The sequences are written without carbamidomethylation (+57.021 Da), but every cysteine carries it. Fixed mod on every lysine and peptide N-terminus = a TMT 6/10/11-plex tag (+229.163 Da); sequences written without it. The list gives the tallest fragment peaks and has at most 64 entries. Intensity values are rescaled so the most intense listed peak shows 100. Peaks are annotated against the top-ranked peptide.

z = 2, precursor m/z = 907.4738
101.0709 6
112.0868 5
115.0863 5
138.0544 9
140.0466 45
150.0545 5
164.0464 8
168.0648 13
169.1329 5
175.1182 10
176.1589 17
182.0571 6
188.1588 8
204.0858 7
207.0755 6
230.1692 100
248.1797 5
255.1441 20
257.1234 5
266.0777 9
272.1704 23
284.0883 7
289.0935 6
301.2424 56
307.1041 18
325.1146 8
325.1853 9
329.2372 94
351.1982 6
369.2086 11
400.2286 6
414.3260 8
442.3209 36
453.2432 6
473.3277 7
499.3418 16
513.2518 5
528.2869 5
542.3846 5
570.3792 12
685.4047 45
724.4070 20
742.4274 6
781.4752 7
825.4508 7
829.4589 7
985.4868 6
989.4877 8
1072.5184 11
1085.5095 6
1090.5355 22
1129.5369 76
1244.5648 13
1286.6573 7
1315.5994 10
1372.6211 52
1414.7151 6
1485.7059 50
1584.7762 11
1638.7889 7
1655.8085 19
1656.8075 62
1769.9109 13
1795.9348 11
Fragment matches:
| m/z | ion |
|---|---|
| 175.1182 | y1 |
| 272.1704 | y2 |
| 400.2286 | y3 |
| 528.2869 | y4 |
| 724.4070 | y6 |
| 825.4508 | y7 |
| 985.4868 | y8 |
| 1072.5184 | y9 |
| 1129.5369 | y10 |
| 1244.5648 | y11 |
| 1315.5994 | y12 |
| 1372.6211 | y13 |
| 1485.7059 | y14 |
| 329.2372 | b1 |
| 442.3209 | b2 |
| 499.3418 | b3 |
| 570.3792 | b4 |
| 685.4047 | b5 |
| 742.4274 | b6 |
| 829.4589 | b7 |
| 989.4877 | b8 |
| 1090.5355 | b9 |
| 1286.6573 | b11 |
| 1414.7151 | b12 |
| 255.1441 | y2-NH3 |
| 301.2424 | a1 |
| 414.3260 | a2 |
| 542.3846 | a4 |
| 257.1234 | internal QQ |
| 325.1853 | internal PVQ |
| 453.2432 | internal PVQQ |
| 101.0709 | imm Q |
| 112.0868 | imm R-NH3 |
| 230.1692 | intact tag |
Likeliest peptide: VIGADGSCTPVQQPR
Match confidence: 0.99
Next best: -
Chemical formula: C73[13C]4H129N22[15N]O25S
Calculated mass: 1812.9355 Da
Precursor error: -1.4 ppm
Matched intensity: 69%
Taxon: Nematostella vectensis
Residues whose order the peaks leave open: P10-V11

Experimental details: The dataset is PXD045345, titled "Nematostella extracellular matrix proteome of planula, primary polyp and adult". Species sampled: Nematostella vectensis. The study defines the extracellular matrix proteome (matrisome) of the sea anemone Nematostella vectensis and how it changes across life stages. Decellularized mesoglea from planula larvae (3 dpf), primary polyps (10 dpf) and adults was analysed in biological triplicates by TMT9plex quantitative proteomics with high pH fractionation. Protease used: trypsin. The peptides were measured on Q Exactive.